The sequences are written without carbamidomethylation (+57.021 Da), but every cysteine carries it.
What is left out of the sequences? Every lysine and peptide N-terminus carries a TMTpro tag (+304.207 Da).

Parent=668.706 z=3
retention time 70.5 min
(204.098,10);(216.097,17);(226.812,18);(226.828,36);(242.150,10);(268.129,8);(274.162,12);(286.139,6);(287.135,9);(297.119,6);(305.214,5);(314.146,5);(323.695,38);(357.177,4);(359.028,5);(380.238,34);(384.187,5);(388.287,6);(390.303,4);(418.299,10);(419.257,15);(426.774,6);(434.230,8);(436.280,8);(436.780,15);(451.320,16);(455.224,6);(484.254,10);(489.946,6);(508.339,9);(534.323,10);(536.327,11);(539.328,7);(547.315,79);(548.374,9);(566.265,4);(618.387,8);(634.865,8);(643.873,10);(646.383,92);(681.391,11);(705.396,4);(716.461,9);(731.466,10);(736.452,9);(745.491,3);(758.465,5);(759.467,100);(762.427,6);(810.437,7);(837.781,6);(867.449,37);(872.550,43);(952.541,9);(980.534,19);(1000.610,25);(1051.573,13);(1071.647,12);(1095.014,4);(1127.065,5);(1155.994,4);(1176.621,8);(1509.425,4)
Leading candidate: NQVLLQANTSVLSQAN [99%]
Mods: only the fixed ones
Elemental formula: C79[13C]7H147N23[15N]2O29
Matched intensity: 46%
Cleavages seen: 8 of 15
Termini: one end was not made by the enzyme
Fragment assignments: 759.47 is b4; 646.38 is b3; 547.32 is b2; 872.55 is b5; 1000.61 is b6; 216.10 is int NT; 419.26 is b1; 1071.65 is b7; 204.10 is y2; 242.15 is int LQ; 287.14 is int ANT; 618.39 is a3; 305.21 is whole tag; 314.15 is y3-H2O

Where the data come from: Protease: trypsin. MS/MS acquired on Orbitrap Fusion Lumos.